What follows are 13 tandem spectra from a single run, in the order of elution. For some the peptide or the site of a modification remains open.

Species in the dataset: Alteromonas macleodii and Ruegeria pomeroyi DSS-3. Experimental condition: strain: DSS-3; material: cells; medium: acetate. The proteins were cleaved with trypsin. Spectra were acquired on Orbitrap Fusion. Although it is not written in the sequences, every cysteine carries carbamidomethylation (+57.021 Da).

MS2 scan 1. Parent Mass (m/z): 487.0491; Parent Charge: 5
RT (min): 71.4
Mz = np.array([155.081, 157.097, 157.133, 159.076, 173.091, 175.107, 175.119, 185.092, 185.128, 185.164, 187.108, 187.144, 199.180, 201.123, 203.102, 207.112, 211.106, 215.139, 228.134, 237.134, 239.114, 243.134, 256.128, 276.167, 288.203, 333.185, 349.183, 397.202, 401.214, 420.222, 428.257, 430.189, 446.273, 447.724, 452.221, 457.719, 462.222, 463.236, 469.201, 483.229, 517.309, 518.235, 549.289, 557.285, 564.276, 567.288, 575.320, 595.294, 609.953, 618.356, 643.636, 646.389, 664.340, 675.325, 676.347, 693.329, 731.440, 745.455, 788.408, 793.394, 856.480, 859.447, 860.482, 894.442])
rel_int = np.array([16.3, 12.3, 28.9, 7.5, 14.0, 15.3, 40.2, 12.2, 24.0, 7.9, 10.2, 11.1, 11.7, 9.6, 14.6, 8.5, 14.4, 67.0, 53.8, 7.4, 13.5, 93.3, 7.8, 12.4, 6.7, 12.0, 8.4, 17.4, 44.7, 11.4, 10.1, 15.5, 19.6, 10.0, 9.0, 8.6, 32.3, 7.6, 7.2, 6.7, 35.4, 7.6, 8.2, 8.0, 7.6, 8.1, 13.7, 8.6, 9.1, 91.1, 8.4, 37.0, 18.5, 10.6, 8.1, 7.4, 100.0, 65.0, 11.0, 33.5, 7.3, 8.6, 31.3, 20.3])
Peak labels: [(175.11, "a2+"), (175.12, "y1+"), (185.09, "b2-H2O+"), (203.10, "b2+"), (256.13, "b3-H2O+"), (397.20, "y7++"), (401.21, "y3+"), (447.72, "y8++"), (595.29, "y5+"), (609.95, "y16+++"), (643.64, "y17+++"), (664.34, "y12-NH3++"), (793.39, "y7+"), (894.44, "y8+")]
Best match: TTALITHADCLTHVTPTGHPER isolated at M+3
Posterior probability: 90%

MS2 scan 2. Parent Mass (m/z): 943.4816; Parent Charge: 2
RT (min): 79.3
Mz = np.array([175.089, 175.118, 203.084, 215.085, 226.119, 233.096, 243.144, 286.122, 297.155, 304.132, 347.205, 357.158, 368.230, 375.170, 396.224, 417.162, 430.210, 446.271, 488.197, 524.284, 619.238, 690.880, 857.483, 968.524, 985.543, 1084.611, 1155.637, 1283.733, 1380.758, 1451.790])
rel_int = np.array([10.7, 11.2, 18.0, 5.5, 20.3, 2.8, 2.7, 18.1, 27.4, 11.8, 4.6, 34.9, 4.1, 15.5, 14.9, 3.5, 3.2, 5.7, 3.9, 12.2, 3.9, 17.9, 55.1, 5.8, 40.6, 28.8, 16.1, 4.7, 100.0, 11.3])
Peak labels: [(175.09, "a2+"), (175.12, "y1+"), (203.08, "b2+"), (215.09, "internal-MT-H2O"), (226.12, "internal-PQ"), (233.10, "internal-MT"), (286.12, "internal-AMT-H2O"), (297.16, "internal-APQ"), (304.13, "internal-AMT"), (347.21, "y3+"), (375.17, "internal-AMTA"), (396.22, "internal-PQAV"), (417.16, "b4-H2O+"), (446.27, "y4+"), (488.20, "b5-H2O+"), (524.28, "internal-PQAVQ"), (690.88, "y13++"), (857.48, "y8+"), (968.52, "y9-NH3+"), (985.54, "y9+"), (1084.61, "y10+"), (1155.64, "y11+"), (1380.76, "y13+"), (1451.79, "y14+")]
Best match: MAMTAPQAVQPSQVVTAR
Posterior probability: 95%

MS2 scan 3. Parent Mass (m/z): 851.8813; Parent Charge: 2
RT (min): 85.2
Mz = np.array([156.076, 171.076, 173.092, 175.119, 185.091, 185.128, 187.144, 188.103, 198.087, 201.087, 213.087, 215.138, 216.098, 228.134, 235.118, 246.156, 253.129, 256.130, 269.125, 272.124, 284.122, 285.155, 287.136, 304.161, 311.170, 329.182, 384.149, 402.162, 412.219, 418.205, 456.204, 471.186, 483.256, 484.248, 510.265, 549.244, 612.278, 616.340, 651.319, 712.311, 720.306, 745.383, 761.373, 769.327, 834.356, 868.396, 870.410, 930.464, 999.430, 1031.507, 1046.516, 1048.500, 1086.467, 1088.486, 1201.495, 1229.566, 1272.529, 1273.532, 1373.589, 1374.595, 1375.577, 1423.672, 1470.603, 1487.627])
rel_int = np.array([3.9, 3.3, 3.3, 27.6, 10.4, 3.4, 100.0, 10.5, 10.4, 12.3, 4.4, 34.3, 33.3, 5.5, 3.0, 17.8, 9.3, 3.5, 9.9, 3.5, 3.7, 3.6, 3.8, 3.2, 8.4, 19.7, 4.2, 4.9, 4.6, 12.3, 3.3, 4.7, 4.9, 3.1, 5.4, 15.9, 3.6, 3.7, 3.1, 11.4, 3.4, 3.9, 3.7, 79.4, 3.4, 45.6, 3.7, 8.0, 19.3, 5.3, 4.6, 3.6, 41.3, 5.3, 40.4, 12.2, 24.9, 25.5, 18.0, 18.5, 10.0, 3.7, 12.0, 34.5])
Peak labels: [(173.09, "internal-TA"), (175.12, "y1+"), (187.14, "a2+"), (188.10, "internal-NT-CO"), (198.09, "internal-NT-H2O"), (215.14, "b2+"), (216.10, "internal-NT"), (228.13, "internal-IN"), (287.14, "y2-NH3+"), (304.16, "y2+"), (311.17, "b3-H2O+"), (329.18, "b3+"), (402.16, "internal-NTAD"), (412.22, "b4-H2O+"), (418.21, "y3+"), (483.26, "b5-H2O+"), (549.24, "y4+"), (712.31, "y5+"), (769.33, "y6+"), (834.36, "b8+"), (868.40, "y7+"), (999.43, "y8+"), (1086.47, "y9+"), (1201.50, "y10+"), (1272.53, "y11+"), (1273.53, "y11+ 13C"), (1373.59, "y12+"), (1374.60, "y12+ 13C"), (1470.60, "y13-NH3+"), (1487.63, "y13+")]
Best match: TINTADSMVGYMNER isolated at M+1
Posterior probability: 99%

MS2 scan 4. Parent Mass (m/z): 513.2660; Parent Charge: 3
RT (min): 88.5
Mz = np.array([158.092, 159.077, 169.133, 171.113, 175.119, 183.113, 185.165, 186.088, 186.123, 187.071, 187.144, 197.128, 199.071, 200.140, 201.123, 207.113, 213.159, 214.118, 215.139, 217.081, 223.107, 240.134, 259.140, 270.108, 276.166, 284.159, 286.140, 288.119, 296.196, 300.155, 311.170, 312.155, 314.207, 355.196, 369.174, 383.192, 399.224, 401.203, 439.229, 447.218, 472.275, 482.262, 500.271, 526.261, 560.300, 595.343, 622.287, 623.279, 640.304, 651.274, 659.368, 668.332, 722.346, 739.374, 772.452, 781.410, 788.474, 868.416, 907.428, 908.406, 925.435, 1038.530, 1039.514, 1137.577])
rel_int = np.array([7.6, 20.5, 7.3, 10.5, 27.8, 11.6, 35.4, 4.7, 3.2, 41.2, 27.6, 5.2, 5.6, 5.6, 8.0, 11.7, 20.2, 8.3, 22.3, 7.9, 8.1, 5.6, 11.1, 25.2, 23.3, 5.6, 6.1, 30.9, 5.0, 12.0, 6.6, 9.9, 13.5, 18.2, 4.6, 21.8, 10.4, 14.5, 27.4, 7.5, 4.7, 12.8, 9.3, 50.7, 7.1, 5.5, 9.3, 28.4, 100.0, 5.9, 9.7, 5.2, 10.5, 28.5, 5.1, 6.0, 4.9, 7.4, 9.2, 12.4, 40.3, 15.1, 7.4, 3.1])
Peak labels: [(158.09, "y1-NH3+"), (159.08, "a2+"), (171.11, "internal-LG"), (175.12, "y1+"), (185.17, "internal-IV-CO"), (186.12, "internal-VN-CO"), (187.07, "b2+"), (187.14, "internal-TI-CO"), (197.13, "internal-TI-H2O"), (199.07, "internal-DT-H2O"), (213.16, "internal-IV"), (214.12, "internal-VN"), (215.14, "internal-TI"), (217.08, "internal-DT"), (259.14, "y2-NH3+"), (270.11, "b3-H2O+"), (276.17, "y2+"), (286.14, "internal-GEV"), (288.12, "b3+"), (296.20, "internal-TIV-H2O"), (300.16, "internal-LGE"), (314.21, "internal-TIV"), (383.19, "b4-H2O+"), (399.22, "internal-VLGE"), (401.20, "b4+"), (439.23, "y3+"), (472.28, "a5+"), (482.26, "b5-H2O+"), (500.27, "b5+"), (526.26, "y4+"), (595.34, "b6-H2O+"), (623.28, "y5-NH3+"), (640.30, "y5+"), (722.35, "y6-NH3+"), (739.37, "y6+"), (781.41, "b8-H2O+"), (868.42, "y7+"), (907.43, "y8-H2O+"), (908.41, "y8-NH3+"), (925.44, "y8+")]
Best match: ADTIVLGEVNSYTR
Posterior probability: 99%

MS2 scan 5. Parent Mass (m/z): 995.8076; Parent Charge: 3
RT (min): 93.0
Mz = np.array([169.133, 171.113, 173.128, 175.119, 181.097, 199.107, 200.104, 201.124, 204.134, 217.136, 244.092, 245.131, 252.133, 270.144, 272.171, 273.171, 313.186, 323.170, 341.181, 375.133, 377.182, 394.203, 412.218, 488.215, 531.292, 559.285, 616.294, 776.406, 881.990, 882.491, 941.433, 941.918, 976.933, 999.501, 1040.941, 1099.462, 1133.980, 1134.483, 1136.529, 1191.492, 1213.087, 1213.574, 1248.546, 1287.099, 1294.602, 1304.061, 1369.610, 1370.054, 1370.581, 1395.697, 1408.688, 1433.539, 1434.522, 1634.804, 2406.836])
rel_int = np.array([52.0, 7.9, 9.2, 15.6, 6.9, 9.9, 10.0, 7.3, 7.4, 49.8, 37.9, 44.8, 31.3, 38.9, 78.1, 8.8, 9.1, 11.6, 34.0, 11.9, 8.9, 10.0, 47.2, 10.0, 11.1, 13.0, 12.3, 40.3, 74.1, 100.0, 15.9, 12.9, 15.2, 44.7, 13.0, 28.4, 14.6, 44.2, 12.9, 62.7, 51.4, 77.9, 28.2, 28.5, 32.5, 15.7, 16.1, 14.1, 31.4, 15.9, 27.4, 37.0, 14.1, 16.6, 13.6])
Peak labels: [(175.12, "y1+"), (252.13, "b3-H2O+"), (270.14, "b3+"), (313.19, "a4+"), (323.17, "b4-H2O+"), (341.18, "b4+"), (394.20, "b5-H2O+"), (412.22, "b5+"), (531.29, "a6+"), (559.29, "b6+"), (776.41, "y7+"), (1136.53, "y11+"), (1294.60, "y13+"), (1634.80, "y17+")]
Best match: APTAAFPTDDGPAHGGILSAGSTDGSQVVMR isolated at M+2
Posterior probability: 90%

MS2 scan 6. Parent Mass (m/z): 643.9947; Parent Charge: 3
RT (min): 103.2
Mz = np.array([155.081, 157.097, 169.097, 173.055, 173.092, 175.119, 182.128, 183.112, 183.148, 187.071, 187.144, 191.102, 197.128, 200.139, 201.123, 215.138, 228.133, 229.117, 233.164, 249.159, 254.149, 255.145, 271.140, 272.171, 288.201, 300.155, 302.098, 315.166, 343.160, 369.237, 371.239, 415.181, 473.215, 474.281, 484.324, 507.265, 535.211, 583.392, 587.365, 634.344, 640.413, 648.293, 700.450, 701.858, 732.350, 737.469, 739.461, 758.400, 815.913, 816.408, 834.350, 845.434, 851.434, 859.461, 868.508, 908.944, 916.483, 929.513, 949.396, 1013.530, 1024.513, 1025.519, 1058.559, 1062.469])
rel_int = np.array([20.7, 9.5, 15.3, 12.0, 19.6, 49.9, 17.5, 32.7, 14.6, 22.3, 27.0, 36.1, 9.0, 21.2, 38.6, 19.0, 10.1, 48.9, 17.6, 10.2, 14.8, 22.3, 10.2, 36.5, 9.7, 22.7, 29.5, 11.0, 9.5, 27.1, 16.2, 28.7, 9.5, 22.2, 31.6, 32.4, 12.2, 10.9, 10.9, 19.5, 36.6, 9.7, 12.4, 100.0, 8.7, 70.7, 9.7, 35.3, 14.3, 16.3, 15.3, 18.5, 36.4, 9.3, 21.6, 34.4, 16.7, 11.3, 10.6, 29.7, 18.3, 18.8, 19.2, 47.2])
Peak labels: [(155.08, "internal-PG"), (157.10, "internal-GV"), (169.10, "internal-PA"), (173.09, "internal-AT"), (175.12, "y1+"), (187.07, "internal-DA"), (197.13, "internal-VP"), (201.12, "a2+"), (229.12, "b2+"), (254.15, "internal-PGV"), (255.15, "y2-NH3+"), (272.17, "y2+"), (300.16, "b3+"), (302.10, "internal-DAD"), (369.24, "y7++"), (371.24, "y3+"), (415.18, "b4+"), (484.32, "y4+"), (535.21, "internal-PAGATD[+21.9819]"), (583.39, "y5+"), (640.41, "y6+"), (701.86, "y14++"), (737.47, "y7+"), (758.40, "y15++"), (815.91, "y16++"), (816.41, "y16++ 13C"), (851.43, "y17++"), (868.51, "y8+"), (908.94, "y18++"), (1062.47, "b11+")]
Best match: IDADLPAGATDMPGVIVPR with a sodium ion in place of a proton (+21.982 Da) (unlocalised)
Posterior probability: 90%

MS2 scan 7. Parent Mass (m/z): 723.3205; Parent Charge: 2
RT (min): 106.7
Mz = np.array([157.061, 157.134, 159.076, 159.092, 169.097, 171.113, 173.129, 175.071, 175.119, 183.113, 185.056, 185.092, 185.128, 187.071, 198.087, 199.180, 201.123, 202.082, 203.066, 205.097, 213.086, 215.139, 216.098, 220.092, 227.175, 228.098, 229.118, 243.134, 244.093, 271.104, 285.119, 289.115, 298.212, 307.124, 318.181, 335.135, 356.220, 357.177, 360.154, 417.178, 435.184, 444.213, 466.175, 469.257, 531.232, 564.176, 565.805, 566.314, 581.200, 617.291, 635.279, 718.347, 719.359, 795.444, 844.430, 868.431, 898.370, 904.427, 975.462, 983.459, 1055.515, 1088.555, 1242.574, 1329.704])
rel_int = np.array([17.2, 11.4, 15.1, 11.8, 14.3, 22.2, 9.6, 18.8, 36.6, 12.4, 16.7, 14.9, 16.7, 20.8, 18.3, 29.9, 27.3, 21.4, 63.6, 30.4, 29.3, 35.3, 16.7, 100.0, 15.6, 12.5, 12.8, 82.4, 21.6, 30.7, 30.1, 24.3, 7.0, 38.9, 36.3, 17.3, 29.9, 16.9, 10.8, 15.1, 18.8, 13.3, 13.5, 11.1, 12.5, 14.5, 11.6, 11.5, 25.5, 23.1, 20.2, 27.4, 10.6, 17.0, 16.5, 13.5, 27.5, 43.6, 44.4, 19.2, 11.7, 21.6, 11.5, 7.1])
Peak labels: [(198.09, "internal-GAS-H2O"), (202.08, "y2-H2O+"), (203.07, "y2-NH3+"), (205.10, "b2+"), (216.10, "internal-GAS"), (220.09, "y2+"), (289.12, "y3-H2O+"), (307.12, "y3+"), (318.18, "b3+"), (335.14, "internal-YGN"), (357.18, "internal-DIGA"), (360.15, "y4-H2O+"), (417.18, "y5-H2O+"), (435.18, "y5+"), (466.18, "internal-YGNM"), (635.28, "b6-NH3+"), (898.37, "b8+")]
Best match: FGIYGNMDIGASSN
Posterior probability: 90%

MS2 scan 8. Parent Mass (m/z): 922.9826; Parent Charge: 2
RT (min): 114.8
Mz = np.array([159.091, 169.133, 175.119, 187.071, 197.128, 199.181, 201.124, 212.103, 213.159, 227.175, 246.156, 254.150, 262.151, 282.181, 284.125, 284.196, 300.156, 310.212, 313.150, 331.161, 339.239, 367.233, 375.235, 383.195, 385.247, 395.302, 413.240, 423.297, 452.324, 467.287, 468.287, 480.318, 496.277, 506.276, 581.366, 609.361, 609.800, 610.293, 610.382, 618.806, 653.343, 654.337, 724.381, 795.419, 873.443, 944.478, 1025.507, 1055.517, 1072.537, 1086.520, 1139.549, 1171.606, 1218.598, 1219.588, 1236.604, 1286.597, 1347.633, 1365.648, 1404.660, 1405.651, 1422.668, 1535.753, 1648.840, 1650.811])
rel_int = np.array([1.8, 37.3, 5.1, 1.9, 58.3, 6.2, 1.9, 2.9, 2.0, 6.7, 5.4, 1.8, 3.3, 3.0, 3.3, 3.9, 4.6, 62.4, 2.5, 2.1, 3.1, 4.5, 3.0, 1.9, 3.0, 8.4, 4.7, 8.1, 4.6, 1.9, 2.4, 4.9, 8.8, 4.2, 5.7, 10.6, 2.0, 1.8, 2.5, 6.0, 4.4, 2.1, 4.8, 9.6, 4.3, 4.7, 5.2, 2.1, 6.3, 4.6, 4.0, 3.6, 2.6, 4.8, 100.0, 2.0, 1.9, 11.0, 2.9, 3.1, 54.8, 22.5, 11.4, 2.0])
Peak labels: [(169.13, "a2+"), (175.12, "y1+"), (187.07, "internal-GE"), (197.13, "b2+"), (199.18, "internal-LL-CO"), (201.12, "internal-LS"), (212.10, "internal-PN"), (213.16, "internal-VL"), (227.18, "internal-LL"), (262.15, "y2+"), (284.13, "internal-GEP"), (284.20, "internal-LLG"), (300.16, "internal-LGE"), (310.21, "b3+"), (313.15, "internal-PNT"), (375.24, "y3+"), (395.30, "a4+"), (413.24, "internal-LLGE"), (423.30, "b4+"), (452.32, "a5+"), (480.32, "b5+"), (506.28, "y4+"), (581.37, "a6+"), (609.36, "b6+"), (609.80, "y11-H2O++"), (610.29, "y11-NH3++"), (618.81, "y11++"), (653.34, "y5+"), (724.38, "y6+"), (795.42, "y7+"), (1025.51, "y9+"), (1139.55, "y10+"), (1218.60, "y11-H2O+"), (1219.59, "y11-NH3+"), (1236.60, "y11+"), (1347.63, "y12-H2O+"), (1365.65, "y12+"), (1404.66, "y13-H2O+"), (1405.65, "y13-NH3+"), (1422.67, "y13+"), (1535.75, "y14+"), (1648.84, "y15+")]
Best match: PVLLGEPNTEAAFMLSR
Posterior probability: 90%

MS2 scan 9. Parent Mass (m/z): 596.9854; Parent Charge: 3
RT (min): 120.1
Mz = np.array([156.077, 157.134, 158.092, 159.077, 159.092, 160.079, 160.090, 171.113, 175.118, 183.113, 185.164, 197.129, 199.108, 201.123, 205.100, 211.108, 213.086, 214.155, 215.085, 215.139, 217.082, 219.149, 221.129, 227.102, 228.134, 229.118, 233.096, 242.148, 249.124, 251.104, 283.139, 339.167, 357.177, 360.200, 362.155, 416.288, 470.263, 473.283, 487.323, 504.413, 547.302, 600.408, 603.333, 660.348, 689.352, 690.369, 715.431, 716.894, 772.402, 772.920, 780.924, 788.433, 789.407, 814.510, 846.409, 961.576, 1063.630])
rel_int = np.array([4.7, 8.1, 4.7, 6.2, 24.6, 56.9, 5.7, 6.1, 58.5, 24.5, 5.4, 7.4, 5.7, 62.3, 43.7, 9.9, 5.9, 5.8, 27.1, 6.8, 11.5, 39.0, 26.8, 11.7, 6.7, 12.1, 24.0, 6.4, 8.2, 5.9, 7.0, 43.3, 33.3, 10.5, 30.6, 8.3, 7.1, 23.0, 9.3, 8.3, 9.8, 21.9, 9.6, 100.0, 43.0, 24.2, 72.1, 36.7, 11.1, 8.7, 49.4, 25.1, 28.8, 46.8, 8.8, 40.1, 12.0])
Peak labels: [(158.09, "y1-NH3+"), (175.12, "y1+"), (201.12, "a2+"), (211.11, "b2-H2O+"), (214.16, "internal-QL-CO"), (217.08, "internal-SE"), (228.13, "internal-VQ"), (229.12, "b2+"), (242.15, "internal-QL"), (339.17, "b3-H2O+"), (357.18, "b3+"), (360.20, "y3+"), (470.26, "b4+"), (473.28, "y4+"), (660.35, "y12++"), (689.35, "y6+"), (716.89, "y13++"), (772.40, "y14-NH3++"), (780.92, "y14++"), (788.43, "y7+")]
Best match: EVQLPEAIVVSELANR with a sodium ion in place of a proton (+21.982 Da) (unlocalised)
Posterior probability: 90%

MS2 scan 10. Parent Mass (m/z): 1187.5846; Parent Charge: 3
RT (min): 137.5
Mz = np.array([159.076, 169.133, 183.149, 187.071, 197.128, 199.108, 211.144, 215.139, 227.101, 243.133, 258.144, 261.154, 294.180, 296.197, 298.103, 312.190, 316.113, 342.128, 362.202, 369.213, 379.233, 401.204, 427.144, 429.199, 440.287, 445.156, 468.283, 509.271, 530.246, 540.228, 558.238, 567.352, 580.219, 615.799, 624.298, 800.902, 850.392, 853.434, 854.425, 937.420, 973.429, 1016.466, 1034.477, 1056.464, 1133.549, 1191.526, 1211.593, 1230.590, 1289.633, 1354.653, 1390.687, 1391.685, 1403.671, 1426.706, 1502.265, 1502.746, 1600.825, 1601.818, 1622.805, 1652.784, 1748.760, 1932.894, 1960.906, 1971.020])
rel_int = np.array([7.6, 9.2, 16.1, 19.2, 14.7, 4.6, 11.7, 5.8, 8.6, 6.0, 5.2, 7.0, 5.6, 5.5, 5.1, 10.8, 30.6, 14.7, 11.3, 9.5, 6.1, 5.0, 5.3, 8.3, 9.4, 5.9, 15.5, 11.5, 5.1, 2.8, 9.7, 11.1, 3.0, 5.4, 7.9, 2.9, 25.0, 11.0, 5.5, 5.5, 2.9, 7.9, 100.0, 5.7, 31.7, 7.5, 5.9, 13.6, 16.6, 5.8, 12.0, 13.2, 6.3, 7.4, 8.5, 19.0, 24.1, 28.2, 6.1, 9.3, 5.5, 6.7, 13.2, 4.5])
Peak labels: [(159.08, "a2+"), (169.13, "internal-PV-CO"), (183.15, "internal-LP-CO"), (187.07, "b2+"), (197.13, "internal-PV"), (199.11, "internal-EP-CO"), (211.14, "internal-LP"), (215.14, "internal-IT"), (227.10, "internal-EP"), (243.13, "internal-EI"), (258.14, "internal-TGV"), (261.15, "y3+"), (294.18, "internal-PIT-H2O"), (296.20, "internal-PVV"), (298.10, "b3-H2O+"), (312.19, "internal-PIT"), (316.11, "b3+"), (342.13, "internal-PED"), (362.20, "y4+"), (369.21, "internal-PITG"), (401.20, "a4+"), (429.20, "b4+"), (468.28, "internal-PITGV"), (509.27, "y5+"), (530.25, "a5+"), (540.23, "b5-H2O+"), (558.24, "b5+"), (567.35, "internal-PITGVV"), (624.30, "y6+"), (800.90, "y16++"), (850.39, "y8+"), (853.43, "b8+"), (937.42, "y9+"), (1016.47, "y10-H2O+"), (1034.48, "y10+"), (1133.55, "y11+"), (1289.63, "y13+"), (1354.65, "y26++"), (1390.69, "y14+"), (1391.69, "y14+ 13C"), (1502.27, "y29++"), (1600.83, "y16+"), (1601.82, "y16+ 13C"), (1748.76, "b16+"), (1960.91, "b18+")]
Best match: GEEIEPVVTWGTSPEDVLPITGVVPSPEDFTGGK with a sodium ion in place of a proton (+21.982 Da) (unlocalised)
Posterior probability: 90%

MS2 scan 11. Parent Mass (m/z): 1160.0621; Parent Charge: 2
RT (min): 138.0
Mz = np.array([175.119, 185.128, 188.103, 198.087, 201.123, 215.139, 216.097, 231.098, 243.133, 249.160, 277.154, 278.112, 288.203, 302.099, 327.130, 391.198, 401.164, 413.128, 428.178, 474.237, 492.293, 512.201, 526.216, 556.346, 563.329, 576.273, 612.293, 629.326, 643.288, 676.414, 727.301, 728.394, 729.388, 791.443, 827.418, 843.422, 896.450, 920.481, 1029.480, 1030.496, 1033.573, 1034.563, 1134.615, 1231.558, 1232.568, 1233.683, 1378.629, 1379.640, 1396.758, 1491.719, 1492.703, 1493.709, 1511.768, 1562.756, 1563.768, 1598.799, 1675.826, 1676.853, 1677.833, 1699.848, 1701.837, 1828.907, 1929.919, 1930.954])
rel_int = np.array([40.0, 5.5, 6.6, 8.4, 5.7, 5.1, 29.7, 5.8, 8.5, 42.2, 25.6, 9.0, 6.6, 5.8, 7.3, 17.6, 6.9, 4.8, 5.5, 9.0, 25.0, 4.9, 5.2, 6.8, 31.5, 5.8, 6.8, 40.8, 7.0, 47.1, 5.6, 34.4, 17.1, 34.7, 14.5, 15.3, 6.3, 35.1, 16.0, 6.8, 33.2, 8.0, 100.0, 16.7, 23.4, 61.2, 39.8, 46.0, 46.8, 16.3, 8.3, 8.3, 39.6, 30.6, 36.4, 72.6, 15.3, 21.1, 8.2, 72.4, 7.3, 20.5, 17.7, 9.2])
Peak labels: [(175.12, "y1+"), (215.14, "a2+"), (243.13, "b2+"), (302.10, "internal-EGD"), (401.16, "internal-EGDV"), (526.22, "b5-H2O+"), (612.29, "y5-NH3+"), (629.33, "y5+"), (643.29, "b6+"), (728.39, "y6+"), (827.42, "b8+"), (843.42, "y7+"), (1029.48, "y9+"), (1231.56, "y11+"), (1232.57, "y11+ 13C"), (1378.63, "y12+"), (1379.64, "y12+ 13C"), (1491.72, "y13+"), (1562.76, "y14+"), (1563.77, "y14+ 13C"), (1675.83, "y15+"), (1929.92, "y18-NH3+")]
Best match: IEEGDVIAIFAMADDVPEVER isolated at M+1
Posterior probability: 99%

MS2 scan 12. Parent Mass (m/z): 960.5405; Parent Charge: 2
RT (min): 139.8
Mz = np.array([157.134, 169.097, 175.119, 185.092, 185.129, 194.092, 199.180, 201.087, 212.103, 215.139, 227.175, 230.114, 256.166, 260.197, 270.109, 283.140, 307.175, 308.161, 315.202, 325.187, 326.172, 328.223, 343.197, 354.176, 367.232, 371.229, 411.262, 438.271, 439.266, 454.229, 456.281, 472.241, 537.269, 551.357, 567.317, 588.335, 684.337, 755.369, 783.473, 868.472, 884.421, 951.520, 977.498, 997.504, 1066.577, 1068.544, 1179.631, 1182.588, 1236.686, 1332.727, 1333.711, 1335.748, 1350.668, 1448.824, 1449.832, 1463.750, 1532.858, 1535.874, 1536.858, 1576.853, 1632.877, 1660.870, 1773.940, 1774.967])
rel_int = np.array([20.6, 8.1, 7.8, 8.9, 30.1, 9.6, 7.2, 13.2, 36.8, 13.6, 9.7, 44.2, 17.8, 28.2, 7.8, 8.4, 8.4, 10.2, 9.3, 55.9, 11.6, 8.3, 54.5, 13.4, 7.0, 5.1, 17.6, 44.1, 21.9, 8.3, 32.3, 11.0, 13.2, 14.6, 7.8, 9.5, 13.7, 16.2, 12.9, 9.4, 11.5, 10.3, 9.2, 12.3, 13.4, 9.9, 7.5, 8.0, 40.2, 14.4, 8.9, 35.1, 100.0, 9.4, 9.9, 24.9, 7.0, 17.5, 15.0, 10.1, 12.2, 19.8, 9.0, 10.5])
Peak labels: [(157.13, "a2+"), (185.13, "b2+"), (256.17, "b3+"), (260.20, "y2+"), (328.22, "internal-LTL"), (371.23, "y3-H2O+"), (454.23, "b5-H2O+"), (472.24, "b5+"), (567.32, "b6-H2O+"), (588.34, "y5+"), (868.47, "y16++"), (951.52, "precursor-H2O++"), (1066.58, "y9+"), (1236.69, "y11+"), (1332.73, "b13+"), (1335.75, "y12+"), (1448.82, "y13+"), (1449.83, "y13+ 13C"), (1535.87, "y14+"), (1632.88, "a16+"), (1660.87, "b16+"), (1773.94, "b17+")]
Best match: ALAESIVGLTLLEAQELK and a sodium ion in place of a proton (+21.982 Da), position not fixed by the fragments
Posterior probability: 90%

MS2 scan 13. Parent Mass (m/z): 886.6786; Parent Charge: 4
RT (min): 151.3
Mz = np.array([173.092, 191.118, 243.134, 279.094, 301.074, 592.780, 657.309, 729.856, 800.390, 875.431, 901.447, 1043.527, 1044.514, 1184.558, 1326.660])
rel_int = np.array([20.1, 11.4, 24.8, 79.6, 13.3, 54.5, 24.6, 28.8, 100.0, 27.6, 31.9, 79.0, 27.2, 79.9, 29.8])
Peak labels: [(243.13, "internal-LE"), (592.78, "y11++"), (657.31, "internal-PWMLE"), (800.39, "y7+"), (875.43, "b8+"), (901.45, "y8+"), (1043.53, "b10+"), (1184.56, "y11+"), (1326.66, "b12+")]
Best match: VPVYMIGDPAPWMLEAVAGMIDPGETPEQAAER isolated at M+3
Posterior probability: 60%